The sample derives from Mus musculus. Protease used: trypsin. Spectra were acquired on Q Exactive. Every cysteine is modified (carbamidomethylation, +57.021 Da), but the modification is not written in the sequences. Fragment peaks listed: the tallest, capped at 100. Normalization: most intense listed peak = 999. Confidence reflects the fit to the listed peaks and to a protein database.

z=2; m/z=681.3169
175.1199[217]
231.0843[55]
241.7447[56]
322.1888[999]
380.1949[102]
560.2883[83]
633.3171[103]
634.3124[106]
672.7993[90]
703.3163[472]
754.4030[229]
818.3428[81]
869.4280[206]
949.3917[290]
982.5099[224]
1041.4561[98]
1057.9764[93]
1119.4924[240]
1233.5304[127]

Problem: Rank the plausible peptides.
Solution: KNGLMDHEDFR
Est. probability: 99%
Not ruled out: nothing close

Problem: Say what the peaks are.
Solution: 175.1199 (y1); 322.1888 (y2); 703.3163 (y5); 818.3428 (y6); 949.3917 (y7); 1119.4924 (y9); 1233.5304 (y10); 672.7993 (p-NH3 2+)

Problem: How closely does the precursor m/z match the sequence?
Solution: Error in ppm: -0.1 (calculated m/z 681.3170).

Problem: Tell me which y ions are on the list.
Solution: y1, y2, y5, y6, y7, y9 and y10.